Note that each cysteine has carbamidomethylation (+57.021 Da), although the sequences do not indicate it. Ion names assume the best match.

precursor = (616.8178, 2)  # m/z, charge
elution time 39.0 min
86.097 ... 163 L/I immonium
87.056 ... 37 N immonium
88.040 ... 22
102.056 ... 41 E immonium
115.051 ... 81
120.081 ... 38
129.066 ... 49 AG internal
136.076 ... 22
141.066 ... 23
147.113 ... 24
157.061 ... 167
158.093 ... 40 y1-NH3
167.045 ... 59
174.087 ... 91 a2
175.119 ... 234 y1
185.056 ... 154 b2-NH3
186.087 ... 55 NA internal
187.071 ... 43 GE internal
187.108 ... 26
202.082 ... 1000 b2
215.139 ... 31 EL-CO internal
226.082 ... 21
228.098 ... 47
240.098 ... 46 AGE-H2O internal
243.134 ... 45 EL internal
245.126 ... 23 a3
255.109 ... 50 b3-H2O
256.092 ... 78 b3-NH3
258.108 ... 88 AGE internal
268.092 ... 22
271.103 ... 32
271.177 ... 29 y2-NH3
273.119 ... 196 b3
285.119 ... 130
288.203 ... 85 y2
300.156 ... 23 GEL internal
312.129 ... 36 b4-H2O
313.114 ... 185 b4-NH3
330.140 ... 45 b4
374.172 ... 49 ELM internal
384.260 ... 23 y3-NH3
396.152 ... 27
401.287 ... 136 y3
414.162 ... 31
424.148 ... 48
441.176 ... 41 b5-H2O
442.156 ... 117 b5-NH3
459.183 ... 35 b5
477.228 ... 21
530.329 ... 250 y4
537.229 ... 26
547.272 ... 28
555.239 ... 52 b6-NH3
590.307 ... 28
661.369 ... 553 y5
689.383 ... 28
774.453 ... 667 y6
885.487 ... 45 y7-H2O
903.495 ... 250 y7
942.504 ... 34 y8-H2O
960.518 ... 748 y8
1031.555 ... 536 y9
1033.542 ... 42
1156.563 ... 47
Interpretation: SNAGELMELIR, confident
Monoisotopic mass: 1231.6231 Da | Matched intensity: 86% | Bonds covered: 9 of 10 | From protein: Translation initiation factor eIF2B subunit beta (EIF2B2, P49770) | Protein positions: 52-62 | Protein's organism: Homo sapiens | Precursor neutral mass: 1231.621 Da | Order not shown by the fragments: S1-N2

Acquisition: The sample was sourced from Homo sapiens. Conditions of this sample: run type: fraction series; strain: Hep3B; material: cells; health: hepatocellular carcinoma; method: Q Exactive, data-dependent LC-MS/MS; fraction: fraction 6. Peptides were fragmented with HCD.